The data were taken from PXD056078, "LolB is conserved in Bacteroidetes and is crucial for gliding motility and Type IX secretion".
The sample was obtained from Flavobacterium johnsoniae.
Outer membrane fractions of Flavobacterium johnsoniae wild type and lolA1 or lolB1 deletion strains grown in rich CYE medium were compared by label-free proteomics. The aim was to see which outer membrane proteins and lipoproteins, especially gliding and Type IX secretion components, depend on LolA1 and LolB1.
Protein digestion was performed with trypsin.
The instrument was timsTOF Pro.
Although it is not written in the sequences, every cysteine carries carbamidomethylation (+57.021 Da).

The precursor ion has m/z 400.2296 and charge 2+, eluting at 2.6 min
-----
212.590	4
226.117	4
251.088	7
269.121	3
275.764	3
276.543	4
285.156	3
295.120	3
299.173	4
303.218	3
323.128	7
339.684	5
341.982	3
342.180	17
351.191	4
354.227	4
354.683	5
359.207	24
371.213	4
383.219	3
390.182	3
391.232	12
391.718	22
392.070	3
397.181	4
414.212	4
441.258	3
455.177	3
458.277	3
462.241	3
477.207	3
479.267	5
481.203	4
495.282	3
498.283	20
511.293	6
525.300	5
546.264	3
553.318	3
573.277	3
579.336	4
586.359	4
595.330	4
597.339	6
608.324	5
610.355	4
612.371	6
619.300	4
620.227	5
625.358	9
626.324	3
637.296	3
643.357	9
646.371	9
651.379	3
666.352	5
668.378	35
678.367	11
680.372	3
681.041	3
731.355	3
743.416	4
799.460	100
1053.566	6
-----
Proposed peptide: NGLRPSR
Assignment confidence: 0.50
Other candidates: something else (0.50)
Annotation:
mz,ion
668.378,y6-NH3
359.207,y3
391.718,prec-NH3 2+
498.283,y4-NH3
342.180,y3-NH3
391.232,prec-H2O 2+
608.324,b6-NH3
441.258,b4
285.156,b3